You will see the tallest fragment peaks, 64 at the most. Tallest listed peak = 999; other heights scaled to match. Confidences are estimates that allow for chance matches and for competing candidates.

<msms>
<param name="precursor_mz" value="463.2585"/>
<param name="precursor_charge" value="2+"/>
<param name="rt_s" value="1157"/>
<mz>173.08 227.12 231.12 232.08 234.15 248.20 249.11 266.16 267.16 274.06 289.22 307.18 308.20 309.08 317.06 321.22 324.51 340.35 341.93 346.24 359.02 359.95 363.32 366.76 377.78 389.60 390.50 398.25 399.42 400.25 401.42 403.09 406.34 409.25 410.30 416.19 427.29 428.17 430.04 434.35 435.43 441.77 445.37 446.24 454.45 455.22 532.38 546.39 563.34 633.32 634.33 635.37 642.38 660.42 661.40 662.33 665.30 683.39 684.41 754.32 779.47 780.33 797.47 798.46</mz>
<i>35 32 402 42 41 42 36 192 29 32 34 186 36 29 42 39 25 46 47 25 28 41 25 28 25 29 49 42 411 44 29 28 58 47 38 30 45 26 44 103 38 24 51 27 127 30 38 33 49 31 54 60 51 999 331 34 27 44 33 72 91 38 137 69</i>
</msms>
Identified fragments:
y6	660.42
y7 2+	399.42
y6 13C	661.40
b2	266.16
y7	797.47
parent-H2O 2+	454.45
y4	434.35
b7	779.47
y7 13C	798.46
y6-H2O	642.38
y5	563.34
b2-H2O	248.20
y2	234.15
y3	321.22
y4 13C	435.43
b7 13C	780.33
b3	363.32
b3-NH3	346.24
Hits:
* KHPELSSK (99%)
Modifications: none; Molecular formula: C40H68N12O13; Mass error: -0.5 ppm; Matched intensity: 56%; Measured neutral mass: 924.502 Da; Residues whose order the peaks leave open: none

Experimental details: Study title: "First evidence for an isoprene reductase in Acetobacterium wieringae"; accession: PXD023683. Sample conditions: organism: enrichment culture (Acetobacterium wieringae and Comamonas sp.); material: cells; medium: H2/bicarbonate minimal medium; treatment: no isoprene; time: 10 days. Proteolysis: trypsin. Spectra were acquired by HCD fragmentation; the instrument was Orbitrap Fusion Lumos. The fragment scans are low resolution (about ±0.5 m/z).